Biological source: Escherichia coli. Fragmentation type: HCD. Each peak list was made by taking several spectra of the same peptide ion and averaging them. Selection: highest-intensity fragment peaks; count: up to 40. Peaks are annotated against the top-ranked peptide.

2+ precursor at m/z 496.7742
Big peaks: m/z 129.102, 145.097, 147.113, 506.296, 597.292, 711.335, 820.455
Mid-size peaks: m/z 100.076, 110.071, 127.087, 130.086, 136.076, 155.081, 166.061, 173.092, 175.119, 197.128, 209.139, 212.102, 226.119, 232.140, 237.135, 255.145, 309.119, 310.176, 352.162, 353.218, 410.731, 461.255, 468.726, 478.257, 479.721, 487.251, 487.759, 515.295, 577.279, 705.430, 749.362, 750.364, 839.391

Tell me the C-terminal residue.
K (lysine).

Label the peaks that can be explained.
| m/z | ion |
|---|---|
| 147.113 | y1 +K |
| 310.176 | y2 +Y |
| 506.296 | y4 +PV |
| 705.430 | y6 +AK |
| 353.218 | y6++ |
| 820.455 | y7 +N[Deamidated] |
| 410.731 | y7++ |
| 461.255 | y8++ +T |
| 173.092 | b2 +AT |
| 487.251 | b5 +N[Deamidated]AK |
| 129.102 | y1-H2O |
| 130.086 | y1-NH3 |
| 155.081 | b2-H2O |
| 145.097 | a2 |
| 197.128 | int(PV) |
| 136.076 | immonium Y |

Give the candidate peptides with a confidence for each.
  ATN[Deamidated]AKPVYK (confident, 99%)